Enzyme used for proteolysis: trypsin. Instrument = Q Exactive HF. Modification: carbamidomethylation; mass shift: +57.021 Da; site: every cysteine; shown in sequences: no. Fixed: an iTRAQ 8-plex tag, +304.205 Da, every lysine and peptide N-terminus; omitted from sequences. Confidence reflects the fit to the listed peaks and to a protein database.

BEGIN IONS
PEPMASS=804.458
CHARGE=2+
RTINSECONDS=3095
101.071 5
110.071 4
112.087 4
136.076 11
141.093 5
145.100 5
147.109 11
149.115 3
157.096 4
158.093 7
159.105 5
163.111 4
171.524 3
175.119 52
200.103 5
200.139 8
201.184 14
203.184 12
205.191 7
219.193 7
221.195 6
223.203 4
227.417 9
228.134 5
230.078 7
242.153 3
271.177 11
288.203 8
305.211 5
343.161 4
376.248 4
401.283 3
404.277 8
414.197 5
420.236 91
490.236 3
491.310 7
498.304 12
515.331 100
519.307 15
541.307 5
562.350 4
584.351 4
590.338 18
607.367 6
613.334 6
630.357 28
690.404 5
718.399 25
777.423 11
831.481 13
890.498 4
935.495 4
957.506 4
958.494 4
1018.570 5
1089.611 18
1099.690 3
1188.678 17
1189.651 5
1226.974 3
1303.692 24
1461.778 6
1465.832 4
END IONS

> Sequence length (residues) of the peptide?
Its length is 11 residues.

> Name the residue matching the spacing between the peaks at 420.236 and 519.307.
Observed difference: 99.071. Matching residue: valine (V). Residue mass: 99.068.

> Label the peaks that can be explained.
101.071 Q immonium; 112.087 R-NH3 immonium; 158.093 y1-NH3+; 175.119 y1+; 200.103 int(AQ); 200.139 int(NI-CO); 228.134 int(NI); 230.078 int(N(+0.98)N); 271.177 y2-NH3+; 288.203 y2+; 305.211 tag ion; 343.161 int(N(+0.98)NI); 401.283 y3+; 420.236 b1+; 491.310 a2+; 498.304 y4-NH3+; 515.331 y4+; 519.307 b2+; 562.350 a3+; 590.338 b3+; 613.334 y5-NH3+; 630.357 y5+; 690.404 a4+; 718.399 b4+; 777.423 y6+; 831.481 b5+; 890.498 y7+; 1018.570 y8+; 1089.611 y9+; 1188.678 y10+; 1303.692 b9-NH3+

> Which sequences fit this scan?
DVAQIFN(+0.98)NILR
Posterior probability: 0.99

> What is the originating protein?
Calcium binding protein 39 (CAB39, A0A452FY20), residues 97 to 107 (shared; other genes: 2).

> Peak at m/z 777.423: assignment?
Peak at m/z 777.423, assigned y6+: the last 6 residues (FNNILR), charge 1+.